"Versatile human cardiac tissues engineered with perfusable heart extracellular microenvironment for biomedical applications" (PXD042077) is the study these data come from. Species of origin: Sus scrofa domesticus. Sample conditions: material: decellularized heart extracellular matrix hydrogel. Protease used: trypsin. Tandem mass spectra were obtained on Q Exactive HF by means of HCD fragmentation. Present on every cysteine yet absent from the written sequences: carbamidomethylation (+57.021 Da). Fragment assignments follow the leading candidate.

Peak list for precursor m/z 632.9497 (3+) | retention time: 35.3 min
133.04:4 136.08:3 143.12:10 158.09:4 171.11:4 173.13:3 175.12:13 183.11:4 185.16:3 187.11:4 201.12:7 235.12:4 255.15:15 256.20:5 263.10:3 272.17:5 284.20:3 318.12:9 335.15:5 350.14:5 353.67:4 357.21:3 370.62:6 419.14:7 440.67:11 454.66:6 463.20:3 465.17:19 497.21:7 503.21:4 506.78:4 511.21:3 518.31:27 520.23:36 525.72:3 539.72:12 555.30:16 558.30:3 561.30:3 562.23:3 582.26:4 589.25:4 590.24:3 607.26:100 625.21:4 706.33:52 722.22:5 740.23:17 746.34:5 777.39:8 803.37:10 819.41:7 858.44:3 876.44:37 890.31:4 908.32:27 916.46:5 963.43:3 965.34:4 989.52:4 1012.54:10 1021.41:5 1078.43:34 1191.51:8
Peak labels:
175.12,y1
335.15,y2
520.23,y4
607.26,y5
706.33,y6
353.67,y6 2+
819.41,y7
876.44,y8
989.52,y9
625.21,b5
740.23,b6
370.62,b6 2+
419.14,b7 2+
908.32,b8
454.66,b8 2+
1021.41,b9
511.21,b9 2+
1078.43,b10
539.72,b10 2+
1191.51,b11
158.09,y1-NH3
318.12,y2-NH3
503.21,y4-NH3
589.25,y5-H2O
590.24,y5-NH3
722.22,b6-H2O
890.31,b8-H2O
133.04,a1
143.12,internal LG-CO
171.11,internal LG
187.11,internal VS
235.12,internal PH
284.20,internal LGL
350.14,internal DPH
357.21,internal GLVS
465.17,internal DPHD
562.23,internal PHDDP
Peptide matches:
1. CDPHDDPALGLVSGQCR (confidence 0.99)
Theoretical neutral mass: 1895.8254 Da | Mass error: +1.0 ppm | Share of listed intensity explained: 73% | Backbone bonds with an ion: 11 of 16 | Precursor neutral mass: 1895.827 Da